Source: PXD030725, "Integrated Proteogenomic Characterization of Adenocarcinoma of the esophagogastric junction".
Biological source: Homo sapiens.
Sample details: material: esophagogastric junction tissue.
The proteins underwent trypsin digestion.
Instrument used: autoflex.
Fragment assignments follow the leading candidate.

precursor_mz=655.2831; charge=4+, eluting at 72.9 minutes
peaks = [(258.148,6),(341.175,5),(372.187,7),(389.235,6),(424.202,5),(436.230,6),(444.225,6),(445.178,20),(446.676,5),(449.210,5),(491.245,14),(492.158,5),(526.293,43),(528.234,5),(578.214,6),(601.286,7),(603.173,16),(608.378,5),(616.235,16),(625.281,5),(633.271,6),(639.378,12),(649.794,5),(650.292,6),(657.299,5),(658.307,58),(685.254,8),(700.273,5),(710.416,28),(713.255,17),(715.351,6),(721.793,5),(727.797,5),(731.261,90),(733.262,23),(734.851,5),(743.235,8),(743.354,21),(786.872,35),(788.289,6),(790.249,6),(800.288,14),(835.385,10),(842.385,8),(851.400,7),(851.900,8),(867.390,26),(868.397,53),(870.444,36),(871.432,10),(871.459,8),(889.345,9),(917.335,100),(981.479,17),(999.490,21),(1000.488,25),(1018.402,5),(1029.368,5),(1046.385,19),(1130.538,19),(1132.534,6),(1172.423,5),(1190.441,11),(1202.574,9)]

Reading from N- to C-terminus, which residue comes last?
That is lysine (K).

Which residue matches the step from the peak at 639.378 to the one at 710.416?
A residue mass of 71.037, that of alanine (A), matches the observed gap of 71.038.

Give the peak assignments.
- y3 +LEK, 389.235
- y4 +H, 526.293
- y5 +L, 639.378
- y6 +A, 710.416
- y7 +C[Carbamidomethyl], 870.444
- y8 +E, 999.490
- y9 +M, 1130.538
- y10^2 +A, 601.286
- y11^2 +N, 658.307
- y13^2 +GL, 743.354
- y14^2 +S, 786.872
- y15^2 +E, 851.400
- b3 +KPD, 341.175
- b5 +C[Carbamidomethyl]D, 616.235
- b6 +D, 731.261
- b7 +W, 917.335
- b8 +E, 1046.385
- b10 +SG, 1190.441
- y2-H2O, 258.148
- y8-H2O, 981.479
- y8-H2O^2, 491.245
- y11-NH3^2, 649.794
- y13-NH3^2, 734.851
- y15-H2O^2, 842.385
- b6-H2O, 713.255
- b8-NH3, 1029.368
- b10-H2O, 1172.423
- b12-H2O^2, 700.273
- a7, 889.345
- int. SGLN, 372.187
- int. AMEC[Carbamidomethyl], 492.158
- y11-NH3^2 M+1, 650.292
- y15^2 M+1, 851.900
- y8 M+1, 1000.488

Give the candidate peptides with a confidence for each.
KPDC[Carbamidomethyl]DDWESGLNAMEC[Carbamidomethyl]ALHLEK
Match probability: 0.99